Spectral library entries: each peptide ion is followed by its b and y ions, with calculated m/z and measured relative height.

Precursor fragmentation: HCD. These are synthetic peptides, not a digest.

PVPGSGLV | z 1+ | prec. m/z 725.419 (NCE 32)
197.128	4	b2
432.245	1	y5
529.298	100	y6
608.340	3	b7
628.366	3	y7

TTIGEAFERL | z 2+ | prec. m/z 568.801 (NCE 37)
203.103	33	b2
288.203	11	y2
373.208	1	b4
417.246	6	y3
564.314	14	y4
635.351	32	y5
764.394	13	y6
821.415	100	y7
934.499	37	y8
1035.547	2	y9

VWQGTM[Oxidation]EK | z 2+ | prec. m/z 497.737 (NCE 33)
147.113	12	y1
276.155	12	y2
286.155	59	b2
355.163	2	y6++
414.214	4	b3
423.191	17	y3
448.203	9	y7++
524.238	12	y4
581.260	100	y5
709.319	71	y6
895.398	21	y7

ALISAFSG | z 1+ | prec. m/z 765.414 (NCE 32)
163.071	16	y2
185.128	100	b2
298.213	57	b3
310.140	46	y3
385.245	47	b4
456.282	25	b5
468.209	10	y5
603.350	10	b6

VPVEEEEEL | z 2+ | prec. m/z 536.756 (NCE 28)
132.102	100	y1
197.128	25	b2
261.145	13	y2
296.197	7	b3
425.239	10	b4
554.282	13	b5
683.325	41	b6
812.367	80	b7
941.410	66	b8

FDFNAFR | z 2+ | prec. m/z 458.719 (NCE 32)
175.119	18	y1
263.103	29	b2
322.187	11	y2
393.224	24	y3
507.267	42	y4
654.336	100	y5
769.363	65	y6

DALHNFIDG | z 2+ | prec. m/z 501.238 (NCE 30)
187.071	7	b2
191.066	61	y2
304.150	2	y3
349.666	6	b6++
406.208	1	b7++
437.214	11	b4
551.257	27	b5
698.326	100	b6
811.410	20	b7
926.437	2	b8

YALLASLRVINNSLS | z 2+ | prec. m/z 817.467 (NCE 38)
219.134	5	y2
235.108	100	b2
348.192	40	b3
461.276	3	b4
888.530	8	b8
902.505	3	y8
987.599	4	b9
1015.589	3	y9
1100.683	4	b10
1102.621	9	y10
1173.659	13	y11
1214.726	4	b11
1286.743	6	y12
1328.769	2	b12
1399.827	2	y13
1415.801	1	b13